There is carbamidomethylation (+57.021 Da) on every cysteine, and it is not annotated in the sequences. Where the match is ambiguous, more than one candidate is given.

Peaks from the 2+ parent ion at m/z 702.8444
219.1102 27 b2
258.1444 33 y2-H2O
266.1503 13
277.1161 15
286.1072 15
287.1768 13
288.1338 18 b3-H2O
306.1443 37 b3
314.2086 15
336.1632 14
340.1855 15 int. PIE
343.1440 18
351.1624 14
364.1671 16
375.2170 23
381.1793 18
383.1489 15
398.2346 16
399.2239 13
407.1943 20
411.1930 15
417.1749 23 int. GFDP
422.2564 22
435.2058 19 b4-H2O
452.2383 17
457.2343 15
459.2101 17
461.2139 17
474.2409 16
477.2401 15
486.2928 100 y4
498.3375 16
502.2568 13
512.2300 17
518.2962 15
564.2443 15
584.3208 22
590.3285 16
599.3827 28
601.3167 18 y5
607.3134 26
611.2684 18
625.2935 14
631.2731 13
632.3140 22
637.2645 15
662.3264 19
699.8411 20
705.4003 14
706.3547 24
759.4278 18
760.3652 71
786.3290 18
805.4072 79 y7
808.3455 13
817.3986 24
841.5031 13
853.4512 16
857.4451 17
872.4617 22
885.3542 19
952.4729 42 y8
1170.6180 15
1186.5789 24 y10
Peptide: AFSFFGFDPIEK [almost certain]
Molecular formula: C70H93N13O18
Precursor mass error: -1.4 ppm
Intensity explained: 32%
Backbone bonds with an ion: 6 of 11
Order taken from the database: A1-F2, G6-F7, P9-K12

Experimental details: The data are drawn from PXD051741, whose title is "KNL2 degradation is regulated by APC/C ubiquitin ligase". The origin of the sample is Arabidopsis thaliana. Recorded for this sample: extract: IgG bead affinity purification, in-gel tryptic digest. Proteins were cut into peptides with trypsin. Instrument = maXis.